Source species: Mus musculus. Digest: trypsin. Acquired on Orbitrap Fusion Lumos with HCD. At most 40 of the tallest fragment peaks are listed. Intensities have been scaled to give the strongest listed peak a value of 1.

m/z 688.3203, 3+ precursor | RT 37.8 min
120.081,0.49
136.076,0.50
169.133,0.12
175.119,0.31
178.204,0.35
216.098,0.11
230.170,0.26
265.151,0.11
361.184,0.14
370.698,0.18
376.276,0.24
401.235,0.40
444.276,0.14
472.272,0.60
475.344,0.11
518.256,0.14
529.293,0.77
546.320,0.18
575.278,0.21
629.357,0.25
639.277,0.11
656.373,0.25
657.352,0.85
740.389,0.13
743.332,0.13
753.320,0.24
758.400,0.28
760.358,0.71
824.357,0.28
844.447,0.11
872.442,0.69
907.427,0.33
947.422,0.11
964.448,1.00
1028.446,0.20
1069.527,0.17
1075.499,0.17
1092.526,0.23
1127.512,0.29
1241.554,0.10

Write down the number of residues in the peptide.
17 residues long.

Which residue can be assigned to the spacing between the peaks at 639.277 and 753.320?
Taking the difference yields 114.043, in agreement with asparagine (N), residue mass 114.043.

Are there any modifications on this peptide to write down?
Yes: a TMT 6/10/11-plex tag on the N-terminus and oxidation on M15.

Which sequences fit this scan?
[+229.1629]-GNAGQTNYGFANSTM[+15.9949]ER (confidence 0.99)

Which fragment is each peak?
y(1) (175.119) | y(5) (639.277) | y(6) (753.320) | y(7) (824.357) | y(9) (1028.446) | b(2) (401.235) | b(3) (472.272) | b(4) (529.293) | b(5) (657.352) | b(6) (758.400) | b(7) (872.442) | b(9) (1092.526) | y(5)-CH4SO (575.278) | y(7)-CH4SO (760.358) | y(8)-CH4SO (907.427) | y(9)-CH4SO (964.448) | y(10)-CH4SO (1127.512) | y(11)-CH4SO (1241.554) | b(6)-H2O (740.389) | b(9)-NH3 (1075.499) | a(3) (444.276) | a(5) (629.357) | a(7) (844.447) | int. TN (216.098) | imm F (120.081) | imm Y (136.076) | cleaved tag (230.170)

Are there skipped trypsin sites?
None.